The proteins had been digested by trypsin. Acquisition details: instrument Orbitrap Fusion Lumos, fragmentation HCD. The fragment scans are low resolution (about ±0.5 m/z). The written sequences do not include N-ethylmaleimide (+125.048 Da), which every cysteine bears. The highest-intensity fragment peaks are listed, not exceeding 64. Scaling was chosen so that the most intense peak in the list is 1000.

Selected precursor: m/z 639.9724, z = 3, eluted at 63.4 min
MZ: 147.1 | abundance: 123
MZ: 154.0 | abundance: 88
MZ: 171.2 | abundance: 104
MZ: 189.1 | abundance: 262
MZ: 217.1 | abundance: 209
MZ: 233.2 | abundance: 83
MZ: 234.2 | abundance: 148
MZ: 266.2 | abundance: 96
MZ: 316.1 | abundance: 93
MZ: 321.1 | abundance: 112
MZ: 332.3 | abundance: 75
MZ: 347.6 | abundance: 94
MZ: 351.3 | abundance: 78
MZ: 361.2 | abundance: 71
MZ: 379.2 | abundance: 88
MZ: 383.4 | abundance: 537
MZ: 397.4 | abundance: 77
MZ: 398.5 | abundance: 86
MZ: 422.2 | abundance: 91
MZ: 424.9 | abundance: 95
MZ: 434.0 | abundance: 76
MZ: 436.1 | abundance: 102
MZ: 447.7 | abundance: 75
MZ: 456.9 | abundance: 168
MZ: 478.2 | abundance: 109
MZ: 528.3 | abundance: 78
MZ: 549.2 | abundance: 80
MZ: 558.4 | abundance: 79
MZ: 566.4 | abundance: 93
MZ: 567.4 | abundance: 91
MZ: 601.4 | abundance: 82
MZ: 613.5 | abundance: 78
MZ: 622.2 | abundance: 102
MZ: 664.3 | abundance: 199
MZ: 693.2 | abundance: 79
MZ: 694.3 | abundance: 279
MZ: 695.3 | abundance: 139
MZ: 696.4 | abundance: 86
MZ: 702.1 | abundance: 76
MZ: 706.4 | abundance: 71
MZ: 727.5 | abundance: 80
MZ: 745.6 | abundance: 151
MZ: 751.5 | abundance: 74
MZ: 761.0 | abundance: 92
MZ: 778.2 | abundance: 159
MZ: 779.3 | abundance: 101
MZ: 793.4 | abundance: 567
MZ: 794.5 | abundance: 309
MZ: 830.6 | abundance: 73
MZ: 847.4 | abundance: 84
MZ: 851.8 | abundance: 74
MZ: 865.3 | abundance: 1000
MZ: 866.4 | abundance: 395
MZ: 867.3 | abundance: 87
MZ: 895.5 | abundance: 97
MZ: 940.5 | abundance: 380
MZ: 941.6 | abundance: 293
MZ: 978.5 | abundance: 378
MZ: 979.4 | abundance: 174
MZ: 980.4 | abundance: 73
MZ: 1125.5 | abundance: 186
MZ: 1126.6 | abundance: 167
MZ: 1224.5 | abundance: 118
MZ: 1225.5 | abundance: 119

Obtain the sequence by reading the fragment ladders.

Precursor m/z 639.9724, charge 3+, neutral mass 1916.895 Da.

y series read C-terminus first; origin at water plus a proton (19.018):
y1 147.1: +128.1 = K/Q
y2 234.2: +87.1 = S
y3 321.1: +86.9 = S
y4 436.1: +115.0 = D
y5 664.3: +228.2 = C(+125.05)
y6 778.2: +113.9 = N
y7 865.3: +87.1 = S
y8 978.5: +113.2 = L/I
y9 1125.5: +147.0 = F
y10 1224.5: +99.0 = V
Spacing between the final y ion and MH+: 693.4 = a gap of unknown composition

Here is the b series, read from the N-terminus and starting from a proton (1.007):
b2 217.1: +216.1 = possibly D + T, or E + S (order not shown)
b3 316.1: +99.0 = V
b5 566.4: +250.3 = possibly H + L/I, or S + Y (order not shown)
b6 694.3: +127.9 = K/Q
b7 793.4: +99.1 = V
b8 940.5: +147.1 = F

What the steps support is [gap 216.1]V[gap 250.3](K/Q)VFLSNCDSS(K/Q); they leave the rest open. Any L could be I.

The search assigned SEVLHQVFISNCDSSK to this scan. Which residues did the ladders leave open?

216.1: SE, 216.075 by calculation
250.3: LH, 250.143 by calculation
Peptide mass: 1916.894 Da (calculated).

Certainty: secure
Annotated peaks:
- 147.1: y1
- 234.2: y2
- 321.1: y3
- 436.1: y4
- 664.3: y5
- 778.2: y6
- 865.3: y7
- 978.5: y8
- 1125.5: y9
- 1224.5: y10
- 745.6: y12(2+)
- 217.1: b2
- 316.1: b3
- 566.4: b5
- 694.3: b6
- 347.6: b6(2+)
- 793.4: b7
- 397.4: b7(2+)
- 940.5: b8
- 549.2: b5-17
- 189.1: a2
- 695.3: b6 isotope
- 779.3: y6 isotope
- 794.5: b7 isotope
- 866.4: y7 isotope
- 941.6: b8 isotope
- 979.4: y8 isotope
- 1126.6: y9 isotope